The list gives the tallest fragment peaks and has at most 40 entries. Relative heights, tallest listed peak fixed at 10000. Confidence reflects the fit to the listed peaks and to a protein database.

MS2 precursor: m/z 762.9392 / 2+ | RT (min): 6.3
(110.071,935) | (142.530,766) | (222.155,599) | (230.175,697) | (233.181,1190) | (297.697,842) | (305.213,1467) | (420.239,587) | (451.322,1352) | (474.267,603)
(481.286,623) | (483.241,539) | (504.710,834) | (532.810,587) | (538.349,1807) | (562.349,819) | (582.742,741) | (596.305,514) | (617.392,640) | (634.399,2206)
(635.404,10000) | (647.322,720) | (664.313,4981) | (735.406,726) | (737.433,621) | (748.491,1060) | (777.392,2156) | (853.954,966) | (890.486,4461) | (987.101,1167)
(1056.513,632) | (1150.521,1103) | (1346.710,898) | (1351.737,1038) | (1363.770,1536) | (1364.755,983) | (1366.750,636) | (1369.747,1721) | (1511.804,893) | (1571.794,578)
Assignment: [TMTpro]-DEDLLPSK[TMTpro]
ID confidence: 0.99
Chemical formula: C55[13C]14H115N11[15N]4O22; Calculated mass: 1523.8692 Da; Error: -3.5 ppm; Matched intensity: 52%; Bond coverage: 6 of 7; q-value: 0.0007; Order not shown by the fragments: E2-D3
Fragment annotation: intact tag (305.213), b1 (420.239), y1 (451.322), y2 (538.349), y3-H2O (617.392), y3 (635.404), b3 (664.313), y4 (748.491), b4 (777.392), b5 (890.486)

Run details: Material from Homo sapiens was analysed. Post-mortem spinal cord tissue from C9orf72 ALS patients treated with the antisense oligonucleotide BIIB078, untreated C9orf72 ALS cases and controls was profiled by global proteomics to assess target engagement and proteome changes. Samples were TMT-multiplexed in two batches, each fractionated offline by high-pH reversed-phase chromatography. Urea lysis, LysC/trypsin digestion, HLB desalting, TMT labelling with a pooled internal standard per batch, high-pH reversed-phase offline fractionation, nano C18 180-min gradient, data-dependent HCD MS/MS on Orbitrap Astral. The sample: run type: fraction series; material: spinal cord tissue; extract: high-pH reversed-phase peptide fraction; fraction: 60. Proteins were digested with trypsin. Instrument: Orbitrap Astral, HCD.